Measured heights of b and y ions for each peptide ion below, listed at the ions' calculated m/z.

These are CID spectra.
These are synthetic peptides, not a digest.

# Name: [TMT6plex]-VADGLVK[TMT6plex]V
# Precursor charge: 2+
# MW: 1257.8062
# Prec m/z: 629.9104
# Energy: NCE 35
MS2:
(329.239, 160) [b1]
(344.252, 40) [y4^2]
(400.276, 80) [b2]
(430.276, 10) [y6^2]
(475.344, 200) [y2]
(515.303, 999) [b3]
(571.371, 450) [b7^2]
(572.324, 60) [b4]
(574.413, 140) [y3]
(685.408, 140) [b5]
(687.497, 40) [y4]
(744.518, 969) [y5]
(784.477, 150) [b6]
(859.545, 150) [y6]
(930.582, 340) [y7]

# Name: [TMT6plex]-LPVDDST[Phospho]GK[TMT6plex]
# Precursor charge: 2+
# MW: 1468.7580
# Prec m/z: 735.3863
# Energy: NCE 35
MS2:
(343.254, 619) [b1]
(376.276, 110) [y1]
(433.297, 999) [y2]
(466.202, 20) [y6^2]
(515.736, 30) [y7^2]
(539.375, 80) [b3]
(564.263, 110) [y8^2]
(614.311, 40) [y3]
(654.402, 929) [b4]
(701.343, 330) [y4]
(769.429, 739) [b5]
(816.370, 380) [y5]
(856.461, 60) [b6]
(931.397, 80) [y6]
(1030.466, 180) [y7]
(1037.475, 20) [b7]
(1094.497, 30) [b8]
(1127.518, 609) [y8]

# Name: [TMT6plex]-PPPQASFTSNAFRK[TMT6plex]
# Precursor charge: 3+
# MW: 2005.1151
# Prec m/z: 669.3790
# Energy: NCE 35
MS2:
(327.223, 10) [b1]
(376.276, 180) [y1]
(424.276, 30) [b2]
(432.766, 20) [y5^2]
(476.282, 20) [y6^2]
(521.328, 40) [b3]
(526.806, 30) [y7^2]
(532.377, 10) [y2]
(600.340, 60) [y8^2]
(643.856, 100) [y9^2]
(649.387, 140) [b4]
(679.445, 40) [y3]
(720.424, 50) [b5]
(743.404, 60) [y11^2]
(750.482, 30) [y4]
(791.931, 330) [y12^2]
(807.456, 70) [b6]
(815.931, 100) [b13^2]
(840.457, 999) [y13^2]
(864.525, 20) [y5]
(951.557, 40) [y6]
(954.525, 40) [b7]
(1052.605, 30) [y7]
(1055.572, 20) [b8]
(1199.673, 20) [y8]
(1256.647, 10) [b10]
(1286.705, 30) [y9]
(1357.743, 10) [y10]
(1582.854, 30) [y12]
(1679.907, 50) [y13]

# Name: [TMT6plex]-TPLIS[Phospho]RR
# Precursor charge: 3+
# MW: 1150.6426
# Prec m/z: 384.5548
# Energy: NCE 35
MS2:
(166.114, 569) [y2^2]
(175.119, 999) [y1]
(249.613, 130) [y3^2]
(306.155, 220) [y4^2]
(331.220, 150) [y2]
(362.697, 390) [y5^2]
(411.223, 40) [y6^2]
(428.271, 140) [b2]
(489.273, 160) [b6^2]
(498.218, 360) [y3]
(541.355, 430) [b3]
(611.302, 150) [y4]
(654.439, 60) [b4]
(724.387, 110) [y5]
(821.437, 30) [y6]

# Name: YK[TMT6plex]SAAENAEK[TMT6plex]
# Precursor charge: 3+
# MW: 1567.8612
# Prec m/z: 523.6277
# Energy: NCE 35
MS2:
(288.681, 64) [y3^2]
(340.202, 64) [b4^2]
(345.703, 64) [y4^2]
(375.721, 32) [b5^2]
(376.276, 419) [y1]
(410.224, 161) [y5^2]
(440.242, 161) [b6^2]
(445.743, 64) [y6^2]
(481.261, 32) [y7^2]
(497.264, 193) [b7^2]
(505.318, 999) [y2]
(532.782, 322) [b8^2]
(576.355, 290) [y3]
(597.304, 226) [b9^2]
(679.398, 64) [b4]
(690.398, 161) [y4]
(703.406, 548) [y9^2]
(750.435, 97) [b5]
(819.441, 32) [y5]
(879.477, 64) [b6]
(890.478, 64) [y6]

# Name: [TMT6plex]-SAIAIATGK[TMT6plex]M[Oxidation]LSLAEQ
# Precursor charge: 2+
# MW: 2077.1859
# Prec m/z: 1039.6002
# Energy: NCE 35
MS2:
(317.202, 20) [b1]
(388.239, 80) [b2]
(460.240, 10) [y4]
(501.323, 160) [b3]
(547.272, 20) [y5]
(572.361, 260) [b4]
(636.408, 70) [b9^2]
(660.356, 10) [y6]
(685.445, 270) [b5]
(709.926, 60) [b10^2]
(756.482, 190) [b6]
(766.468, 160) [b11^2]
(789.442, 10) [y13^2]
(807.392, 10) [y7]
(809.984, 220) [b12^2]
(845.984, 40) [y14^2]
(857.529, 370) [b7]
(866.526, 230) [b13^2]
(881.503, 10) [y15^2]
(902.044, 579) [b14^2]
(914.551, 30) [b8]
(966.566, 999) [b15^2]
(1164.650, 20) [y8]
(1221.671, 90) [y9]
(1271.809, 80) [b9]
(1322.719, 110) [y10]
(1393.756, 180) [y11]
(1418.844, 20) [b10]
(1506.840, 50) [y12]
(1531.928, 40) [b11]
(1577.877, 90) [y13]
(1618.960, 20) [b12]
(1690.961, 20) [y14]

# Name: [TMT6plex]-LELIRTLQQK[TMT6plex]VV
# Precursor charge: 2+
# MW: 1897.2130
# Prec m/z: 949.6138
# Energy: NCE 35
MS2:
(343.254, 150) [b1]
(472.297, 137) [b2]
(522.834, 25) [y7^2]
(574.413, 50) [y3]
(585.381, 100) [b3]
(657.427, 62) [y9^2]
(662.911, 162) [b9^2]
(698.465, 100) [b4]
(702.471, 100) [y4]
(713.969, 200) [y10^2]
(778.490, 50) [y11^2]
(830.530, 125) [y5]
(841.540, 949) [b10^2]
(854.566, 137) [b5]
(891.074, 999) [b11^2]
(955.614, 25) [b6]
(1044.661, 75) [y7]
(1068.698, 62) [b7]
(1196.756, 112) [b8]
(1200.763, 62) [y8]
(1313.847, 37) [y9]
(1324.815, 87) [b9]
(1426.931, 50) [y10]
(1555.973, 37) [y11]

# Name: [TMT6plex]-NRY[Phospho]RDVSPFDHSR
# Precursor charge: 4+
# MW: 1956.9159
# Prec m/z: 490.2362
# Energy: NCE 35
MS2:
(175.119, 80) [y1]
(200.109, 100) [y3^2]
(250.661, 10) [b2^2]
(253.458, 10) [y6^3]
(257.622, 40) [y4^2]
(262.151, 100) [y2]
(300.487, 10) [b4^3]
(315.491, 40) [y8^3]
(331.156, 10) [y5^2]
(338.829, 330) [b5^3]
(344.213, 20) [b1]
(353.833, 20) [y9^3]
(372.176, 70) [b3^2]
(379.683, 190) [y6^2]
(399.210, 350) [y3]
(400.862, 190) [b7^3]
(405.867, 20) [y10^3]
(423.199, 100) [y7^2]
(433.213, 150) [b8^3]
(450.226, 70) [b4^2]
(472.733, 999) [y8^2]
(482.236, 340) [b9^3]
(500.314, 20) [b2]
(507.740, 180) [b5^2]
(514.237, 290) [y4]
(520.578, 869) [b10^3]
(530.246, 50) [y9^2]
(557.274, 80) [b6^2]
(566.265, 110) [b11^3]
(595.275, 30) [b12^3]
(600.790, 240) [b7^2]
(649.316, 30) [b8^2]
(661.305, 80) [y5]
(722.850, 110) [b9^2]
(758.358, 110) [y6]
(780.364, 280) [b10^2]
(845.390, 10) [y7]
(944.458, 30) [y8]

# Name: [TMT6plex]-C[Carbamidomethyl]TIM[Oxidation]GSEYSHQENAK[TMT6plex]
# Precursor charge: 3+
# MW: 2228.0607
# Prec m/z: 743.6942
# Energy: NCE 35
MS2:
(376.276, 50) [y1]
(390.201, 10) [b1]
(447.313, 30) [y2]
(478.262, 50) [y6^2]
(491.249, 10) [b2]
(521.778, 20) [y7^2]
(561.356, 60) [y3]
(603.309, 20) [y8^2]
(604.333, 20) [b3]
(667.831, 140) [y9^2]
(690.398, 130) [y4]
(706.313, 40) [b10^2]
(711.347, 999) [y10^2]
(770.342, 50) [b11^2]
(813.375, 10) [y12^2]
(818.457, 80) [y5]
(834.863, 50) [b12^2]
(891.885, 10) [b13^2]
(895.422, 20) [b6]
(927.403, 20) [b14^2]
(955.516, 20) [y6]
(1024.464, 30) [b7]
(1042.548, 20) [y7]
(1187.527, 20) [b8]
(1274.559, 20) [b9]

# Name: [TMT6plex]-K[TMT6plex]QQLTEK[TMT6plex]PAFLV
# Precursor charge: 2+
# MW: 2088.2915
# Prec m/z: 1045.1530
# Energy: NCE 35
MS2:
(516.818, 10) [y7^2]
(546.329, 40) [y5]
(587.428, 170) [b1]
(593.863, 30) [b6^2]
(687.913, 30) [y10^2]
(715.487, 90) [b2]
(751.943, 10) [y11^2]
(772.492, 999) [b7^2]
(821.019, 100) [b8^2]
(843.545, 170) [b3]
(856.537, 460) [b9^2]
(903.586, 270) [y6]
(930.072, 929) [b10^2]
(956.629, 180) [b4]
(986.614, 799) [b11^2]
(1032.629, 30) [y7]
(1057.677, 60) [b5]
(1133.677, 120) [y8]
(1186.720, 400) [b6]
(1246.761, 60) [y9]
(1374.819, 50) [y10]
(1502.878, 70) [y11]
(1543.978, 150) [b7]

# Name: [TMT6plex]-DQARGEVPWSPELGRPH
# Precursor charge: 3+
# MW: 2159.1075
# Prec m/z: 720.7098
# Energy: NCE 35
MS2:
(345.197, 182) [b1]
(350.701, 91) [b4^2]
(403.219, 91) [y7^2]
(443.733, 363) [b6^2]
(466.252, 45) [y4]
(493.267, 182) [b7^2]
(541.793, 136) [b8^2]
(544.293, 45) [b3]
(579.336, 272) [y5]
(588.301, 91) [y10^2]
(634.833, 272) [b9^2]
(678.349, 681) [b10^2]
(700.394, 999) [b4]
(702.357, 227) [y12^2]
(708.379, 182) [y6]
(791.397, 454) [b12^2]
(805.432, 454) [y7]
(847.939, 136) [b13^2]
(876.449, 91) [b14^2]
(886.458, 136) [b6]
(892.464, 182) [y8]
(908.466, 318) [y16^2]
(954.500, 182) [b15^2]
(985.526, 182) [b7]
(1003.026, 500) [b16^2]
(1078.543, 45) [y9]
(1175.596, 182) [y10]
(1268.658, 45) [b9]
(1355.691, 45) [b10]